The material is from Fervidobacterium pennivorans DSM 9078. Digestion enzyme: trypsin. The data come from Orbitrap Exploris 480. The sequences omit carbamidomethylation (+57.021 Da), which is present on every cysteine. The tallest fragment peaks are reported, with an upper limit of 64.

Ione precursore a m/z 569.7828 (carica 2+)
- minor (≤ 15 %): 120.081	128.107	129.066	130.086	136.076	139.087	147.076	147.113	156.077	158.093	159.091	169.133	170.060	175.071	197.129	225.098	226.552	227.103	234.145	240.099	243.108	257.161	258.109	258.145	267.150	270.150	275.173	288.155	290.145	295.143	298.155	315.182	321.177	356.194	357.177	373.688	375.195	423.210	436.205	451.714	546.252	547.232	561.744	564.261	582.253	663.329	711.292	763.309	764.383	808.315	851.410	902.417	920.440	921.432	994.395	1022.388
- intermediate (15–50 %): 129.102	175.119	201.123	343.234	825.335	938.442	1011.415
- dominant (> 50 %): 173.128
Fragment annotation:
- a2, 173.13
- y9, 938.44
- y1-H2O, 129.10
- b2, 201.12
- y8, 851.41
- y5, 564.26
- y6, 663.33
- y7, 764.38
- y1, 147.11
- y4, 436.21
- y3, 321.18
- y5-NH3, 547.23
- y9-H2O, 920.44
- b3, 288.16
- b4-H2O, 357.18
- y2, 234.15
- y1-NH3, 130.09
- internal SS-CO, 147.08
- y5-H2O, 546.25
- internal SS, 175.07
- y7-H2O^2, 373.69
Proposed peptide: SLSSTVQDSSK - secure, 99%
Chemical formula: C45H79N13O21 | Matched intensity: 59% | Bond coverage: 9 of 10 | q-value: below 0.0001 | From protein: S-layer protein (Ferpe_1133, H9UCJ1) | Peptide ends: one end was not made by the enzyme | Order not shown by the fragments: S1-L2